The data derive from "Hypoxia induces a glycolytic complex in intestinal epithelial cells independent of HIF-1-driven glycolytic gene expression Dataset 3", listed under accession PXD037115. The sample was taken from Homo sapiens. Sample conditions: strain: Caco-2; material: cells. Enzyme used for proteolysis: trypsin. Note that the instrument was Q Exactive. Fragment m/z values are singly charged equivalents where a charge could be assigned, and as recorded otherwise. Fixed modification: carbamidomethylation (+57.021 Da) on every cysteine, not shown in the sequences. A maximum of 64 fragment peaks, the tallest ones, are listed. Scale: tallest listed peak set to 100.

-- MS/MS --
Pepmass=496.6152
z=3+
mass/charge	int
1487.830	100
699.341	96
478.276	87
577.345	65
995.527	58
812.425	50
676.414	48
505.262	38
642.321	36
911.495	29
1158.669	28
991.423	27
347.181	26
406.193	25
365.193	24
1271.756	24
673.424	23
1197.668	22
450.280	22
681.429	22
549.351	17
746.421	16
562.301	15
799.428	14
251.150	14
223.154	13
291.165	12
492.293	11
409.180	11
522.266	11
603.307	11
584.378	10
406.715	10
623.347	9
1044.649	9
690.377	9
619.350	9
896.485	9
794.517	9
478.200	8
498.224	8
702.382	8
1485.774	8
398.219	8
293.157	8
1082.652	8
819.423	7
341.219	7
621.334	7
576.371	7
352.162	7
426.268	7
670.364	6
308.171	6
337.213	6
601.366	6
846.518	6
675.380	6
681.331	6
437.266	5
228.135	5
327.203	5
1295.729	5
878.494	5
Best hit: LHLGRVLGYGAFGK
Est. probability: 0.90
PTMs: none
Bond coverage: 5 of 13
Species: Homo sapiens
Neutral mass: 1486.824 Da
Identified fragments: a2 (223.15), b2 (251.15), int(HLG) (308.17), y8++ (406.72), b5 (577.35), y12++ (619.35), y6 (642.32), b6 (676.41), y7 (699.34), y8 (812.43), b8 (846.52), y9 (911.50), precursor (1487.83)